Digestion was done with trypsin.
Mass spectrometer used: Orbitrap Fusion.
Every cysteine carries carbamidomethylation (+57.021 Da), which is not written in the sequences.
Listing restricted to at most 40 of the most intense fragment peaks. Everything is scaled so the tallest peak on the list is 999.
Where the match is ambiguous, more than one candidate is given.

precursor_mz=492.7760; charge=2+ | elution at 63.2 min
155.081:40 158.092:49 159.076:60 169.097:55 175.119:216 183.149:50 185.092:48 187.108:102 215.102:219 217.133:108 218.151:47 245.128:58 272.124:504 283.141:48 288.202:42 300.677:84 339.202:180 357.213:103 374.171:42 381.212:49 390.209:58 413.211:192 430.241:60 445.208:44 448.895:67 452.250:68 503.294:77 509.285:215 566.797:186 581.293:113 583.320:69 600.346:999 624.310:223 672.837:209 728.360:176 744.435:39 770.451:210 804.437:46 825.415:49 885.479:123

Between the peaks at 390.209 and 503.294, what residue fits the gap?
The difference is 113.085, which corresponds to leucine or isoleucine (L/I), residue mass 113.084.

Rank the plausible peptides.
VDGLPLQSR [99%]

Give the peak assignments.
158.092 y1-NH3; 175.119 y1; 187.108 a2; 215.102 b2; 272.124 b3; 300.677 y5(2+); 339.202 internal PLQ; 390.209 y3; 503.294 y4; 583.320 y5-NH3; 600.346 y5; 770.451 y7; 885.479 y8

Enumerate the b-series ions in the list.
b2 and b3.

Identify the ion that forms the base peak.
The peak at m/z 600.346 is the ion y5, which here means the last 5 residues (PLQSR), charge 1+.

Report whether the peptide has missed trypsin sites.
Zero missed sites.

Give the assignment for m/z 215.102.
The peak at m/z 215.102 comes from b2, that is, the first 2 residues (VD), charge 1+.